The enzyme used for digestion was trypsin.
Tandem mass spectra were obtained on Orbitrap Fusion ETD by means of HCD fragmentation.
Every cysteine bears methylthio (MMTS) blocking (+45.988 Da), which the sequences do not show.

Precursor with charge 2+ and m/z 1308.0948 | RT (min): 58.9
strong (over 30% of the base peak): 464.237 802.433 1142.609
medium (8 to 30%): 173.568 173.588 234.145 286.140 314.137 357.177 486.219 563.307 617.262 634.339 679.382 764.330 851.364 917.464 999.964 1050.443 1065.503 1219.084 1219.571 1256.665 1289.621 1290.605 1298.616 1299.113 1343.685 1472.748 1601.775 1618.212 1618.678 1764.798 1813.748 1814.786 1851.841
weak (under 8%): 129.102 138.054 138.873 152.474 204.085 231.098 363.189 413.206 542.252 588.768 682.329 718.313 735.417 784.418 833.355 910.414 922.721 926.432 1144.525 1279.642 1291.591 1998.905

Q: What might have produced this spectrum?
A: GEVAEMFSYEESNPKDPAAVTESK (prob. 99%)

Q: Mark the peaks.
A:
- y8, 802.433
- y11, 1142.609
- y4, 464.237
- b16, 1813.748
- y2, 234.145
- b3, 286.140
- precursor-H2O++, 1299.113
- y5, 563.307
- y9, 917.464
- y13, 1343.685
- y17, 1851.841
- y15, 1601.775
- b7, 764.330
- b6, 617.262
- y12, 1256.665
- y18++, 999.964
- y6, 634.339
- y19++, 1065.503
- b4, 357.177
- b5, 486.219
- y14, 1472.748
- b8, 851.364
- y17++, 926.432
- internal-TE, 231.098
- y18, 1998.905
- y8-H2O, 784.418
- y1-H2O, 129.102
- b8-H2O, 833.355
- y3, 363.189

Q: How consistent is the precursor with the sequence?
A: The deviation from the calculated m/z of 1308.0945 is +0.2 ppm.

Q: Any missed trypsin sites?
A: Yes: after K15 (1 in all).

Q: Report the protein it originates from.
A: H13 protein (H13, Q861Q5), residues 163 to 186.